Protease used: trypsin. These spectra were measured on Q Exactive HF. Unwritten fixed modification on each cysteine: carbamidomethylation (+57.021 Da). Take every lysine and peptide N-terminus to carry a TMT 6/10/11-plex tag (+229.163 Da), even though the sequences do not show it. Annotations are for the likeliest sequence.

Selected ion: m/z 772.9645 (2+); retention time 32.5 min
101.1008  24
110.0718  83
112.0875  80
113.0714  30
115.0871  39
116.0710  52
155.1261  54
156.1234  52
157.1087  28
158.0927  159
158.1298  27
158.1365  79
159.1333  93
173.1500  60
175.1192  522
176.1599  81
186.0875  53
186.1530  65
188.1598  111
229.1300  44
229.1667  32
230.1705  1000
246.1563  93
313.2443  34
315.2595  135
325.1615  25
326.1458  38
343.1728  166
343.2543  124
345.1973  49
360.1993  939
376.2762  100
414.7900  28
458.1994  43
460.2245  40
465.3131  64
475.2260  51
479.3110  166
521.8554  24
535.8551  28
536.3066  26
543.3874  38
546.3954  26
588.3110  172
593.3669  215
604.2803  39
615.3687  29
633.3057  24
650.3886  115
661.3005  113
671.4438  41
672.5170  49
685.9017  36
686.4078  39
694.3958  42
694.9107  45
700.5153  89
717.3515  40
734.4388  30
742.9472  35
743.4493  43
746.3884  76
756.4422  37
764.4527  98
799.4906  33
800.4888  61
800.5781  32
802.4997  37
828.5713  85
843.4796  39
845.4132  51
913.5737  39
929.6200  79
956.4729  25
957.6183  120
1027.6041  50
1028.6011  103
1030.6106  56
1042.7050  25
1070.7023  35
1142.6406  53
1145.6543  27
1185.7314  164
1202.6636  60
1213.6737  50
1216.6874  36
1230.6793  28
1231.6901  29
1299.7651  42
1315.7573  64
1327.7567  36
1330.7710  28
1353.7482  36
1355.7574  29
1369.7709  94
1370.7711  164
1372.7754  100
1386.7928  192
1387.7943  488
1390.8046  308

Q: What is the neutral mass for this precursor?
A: Using (m/z − 1.00728) × 2, the mass is 1543.914 Da.

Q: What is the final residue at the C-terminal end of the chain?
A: R, that is, arginine.

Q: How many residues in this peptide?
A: 9 residues long.

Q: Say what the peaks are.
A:
ion	m/z
y1	175.12
y2	246.16
y3	360.20
y4	475.23
y5	588.31
y6	717.35
y7	845.41
y8	1202.66
b1	343.25
b2	700.52
b3	828.57
b4	957.62
b4^2+	479.31
b5	1070.70
b5^2+	535.86
b6	1185.73
b6^2+	593.37
b7	1299.77
b7^2+	650.39
b8^2+	685.90
y1-H2O	157.11
y1-NH3	158.09
y2-NH3	229.13
y3-NH3	343.17
y4-NH3	458.20
a1	315.26
a2	672.52
a3	800.58
a4	929.62
a5	1042.71
prec-NH3^2+	764.45
internal NA	186.09
internal KQE	615.37
immonium R-NH3	112.09
tag ion	230.17
b8^2+ isotope	686.41

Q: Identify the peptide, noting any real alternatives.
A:
#1 LKQEIDNAR, confident

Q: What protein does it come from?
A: Homer protein homolog 1 (Homer1, Q9Z2Y3), residues 282 to 290.